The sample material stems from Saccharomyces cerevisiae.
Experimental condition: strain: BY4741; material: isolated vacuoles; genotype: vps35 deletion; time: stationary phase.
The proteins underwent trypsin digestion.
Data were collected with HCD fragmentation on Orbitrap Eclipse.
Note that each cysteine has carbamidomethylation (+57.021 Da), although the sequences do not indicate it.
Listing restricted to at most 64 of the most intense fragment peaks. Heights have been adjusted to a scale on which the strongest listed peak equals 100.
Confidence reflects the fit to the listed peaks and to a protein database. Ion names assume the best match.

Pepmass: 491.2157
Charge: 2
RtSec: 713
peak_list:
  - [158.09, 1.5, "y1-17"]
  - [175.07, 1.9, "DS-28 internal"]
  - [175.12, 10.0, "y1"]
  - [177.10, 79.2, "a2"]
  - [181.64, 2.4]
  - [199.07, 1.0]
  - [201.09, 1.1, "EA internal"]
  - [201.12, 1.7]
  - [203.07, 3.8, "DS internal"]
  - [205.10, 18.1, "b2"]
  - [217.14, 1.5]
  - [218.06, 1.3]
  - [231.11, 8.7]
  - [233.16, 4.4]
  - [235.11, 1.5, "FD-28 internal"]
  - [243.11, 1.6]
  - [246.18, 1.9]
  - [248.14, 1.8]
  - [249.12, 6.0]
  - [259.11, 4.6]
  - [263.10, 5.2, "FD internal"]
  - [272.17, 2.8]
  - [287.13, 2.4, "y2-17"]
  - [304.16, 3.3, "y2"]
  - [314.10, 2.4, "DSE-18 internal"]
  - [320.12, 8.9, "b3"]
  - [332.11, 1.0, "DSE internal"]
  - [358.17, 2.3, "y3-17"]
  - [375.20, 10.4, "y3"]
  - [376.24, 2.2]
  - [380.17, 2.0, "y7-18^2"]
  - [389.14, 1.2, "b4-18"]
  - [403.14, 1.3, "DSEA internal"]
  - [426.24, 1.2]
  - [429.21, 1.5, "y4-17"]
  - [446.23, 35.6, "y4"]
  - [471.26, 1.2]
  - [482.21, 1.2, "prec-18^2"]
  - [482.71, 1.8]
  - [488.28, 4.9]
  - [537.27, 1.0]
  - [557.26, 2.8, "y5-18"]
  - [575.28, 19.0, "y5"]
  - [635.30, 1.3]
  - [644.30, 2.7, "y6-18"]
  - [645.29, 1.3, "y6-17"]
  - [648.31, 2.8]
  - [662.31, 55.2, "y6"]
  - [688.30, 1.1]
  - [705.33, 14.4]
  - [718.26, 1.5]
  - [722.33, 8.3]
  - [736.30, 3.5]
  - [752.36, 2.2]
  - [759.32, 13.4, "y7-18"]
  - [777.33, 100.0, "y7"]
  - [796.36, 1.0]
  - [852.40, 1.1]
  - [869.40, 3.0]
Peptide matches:
#1 GFDSEAAER - very strong
Modified residues: none | Formula: C40H60N12O17 | Calculated mass: 980.4199 Da | Error: -3.1 ppm | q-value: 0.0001 | Source protein: ATP-dependent permease PDR15 (PDR15, Q04182) | Position in protein: 36-44 | Species: Saccharomyces cerevisiae | Measured neutral mass: 980.417 Da